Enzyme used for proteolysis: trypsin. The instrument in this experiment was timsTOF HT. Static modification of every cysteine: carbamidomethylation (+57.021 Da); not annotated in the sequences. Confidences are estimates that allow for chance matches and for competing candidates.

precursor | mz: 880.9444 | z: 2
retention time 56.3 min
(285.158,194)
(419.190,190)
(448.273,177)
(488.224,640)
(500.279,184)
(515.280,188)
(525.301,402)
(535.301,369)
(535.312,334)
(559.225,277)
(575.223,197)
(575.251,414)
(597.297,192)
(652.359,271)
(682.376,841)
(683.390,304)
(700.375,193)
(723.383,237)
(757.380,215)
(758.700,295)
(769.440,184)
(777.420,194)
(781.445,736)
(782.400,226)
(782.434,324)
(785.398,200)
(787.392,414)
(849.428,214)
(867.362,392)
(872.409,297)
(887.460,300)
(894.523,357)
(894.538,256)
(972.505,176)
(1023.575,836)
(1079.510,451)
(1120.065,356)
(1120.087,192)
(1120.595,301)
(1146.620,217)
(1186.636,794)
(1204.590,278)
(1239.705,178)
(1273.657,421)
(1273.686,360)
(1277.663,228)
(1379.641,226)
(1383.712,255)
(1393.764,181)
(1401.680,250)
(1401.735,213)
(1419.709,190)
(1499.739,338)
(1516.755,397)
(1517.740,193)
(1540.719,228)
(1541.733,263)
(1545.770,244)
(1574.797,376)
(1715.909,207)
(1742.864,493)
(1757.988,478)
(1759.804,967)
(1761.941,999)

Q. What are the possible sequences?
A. MIDQSYELVFSSLTK
Estimated confidence: 0.99
Also possible: none found

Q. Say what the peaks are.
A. 682.376 [y6], 1023.575 [y9], 1186.636 [y10], 781.445 [y7], 488.224 [b4], 1079.510 [b9], 1273.657 [y11], 575.251 [b5], 1516.755 [y13], 867.362 [b7], 894.523 [y8], 1499.739 [y13-NH3], 535.312 [y5], 1383.712 [y12-H2O], 1401.735 [y12], 448.273 [y4]

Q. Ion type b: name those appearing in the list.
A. b4, b5, b7 and b9.

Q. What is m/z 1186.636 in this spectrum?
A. m/z 1186.636: y10, the last 10 residues (YELVFSSLTK), charge 1+.

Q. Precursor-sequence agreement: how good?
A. m/z (calc) = 880.9424; error = +2.3 ppm.